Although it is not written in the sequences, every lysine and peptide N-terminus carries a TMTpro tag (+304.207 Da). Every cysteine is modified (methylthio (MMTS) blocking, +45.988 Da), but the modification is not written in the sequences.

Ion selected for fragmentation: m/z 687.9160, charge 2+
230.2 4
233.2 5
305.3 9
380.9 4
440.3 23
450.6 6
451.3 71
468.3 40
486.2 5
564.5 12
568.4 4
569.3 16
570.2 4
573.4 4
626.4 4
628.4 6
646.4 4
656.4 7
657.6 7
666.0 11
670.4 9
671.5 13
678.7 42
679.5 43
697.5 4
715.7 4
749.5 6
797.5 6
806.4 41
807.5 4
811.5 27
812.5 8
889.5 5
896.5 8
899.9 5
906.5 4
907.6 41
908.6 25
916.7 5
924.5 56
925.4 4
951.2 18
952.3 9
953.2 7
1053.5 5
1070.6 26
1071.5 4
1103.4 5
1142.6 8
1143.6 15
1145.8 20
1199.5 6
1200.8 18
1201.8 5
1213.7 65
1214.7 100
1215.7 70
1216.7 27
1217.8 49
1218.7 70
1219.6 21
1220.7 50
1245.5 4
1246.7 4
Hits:
  YTGANLK	99%
Modifications: only the fixed ones | Elemental formula: C50[13C]14H105N11[15N]4O17 | Mass error: +0.8 ppm | Share of listed intensity explained: 37% | Cleavages seen: 6 of 6 | Observed mass: 1373.817 Da | Residues whose order the peaks leave open: none
Marked peaks: 451.3 = y1, 564.5 = y2, 749.5 = y4, 806.4 = y5, 907.6 = y6, 468.3 = b1, 569.3 = b2, 626.4 = b3, 697.5 = b4, 811.5 = b5, 924.5 = b6, 889.5 = y6-H2O, 906.5 = b6-H2O, 440.3 = a1, 896.5 = a6, 678.7 = p-H2O 2+, 570.2 = b2 isotope, 807.5 = y5 isotope, 812.5 = b5 isotope, 908.6 = y6 isotope, 925.4 = b6 isotope

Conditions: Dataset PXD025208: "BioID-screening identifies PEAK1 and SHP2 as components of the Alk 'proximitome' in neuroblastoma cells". The sample material stems from Homo sapiens. Experimental condition: strain: neuroblastoma cell line expressing inducible ALK-BirA*; material: cells; extract: streptavidin pull-down of biotinylated proteins. Protein digestion was performed with trypsin. The fragmentation method was CID, and the measurements were made on Orbitrap Fusion Lumos. Expect fragment mass errors of up to 0.5 m/z.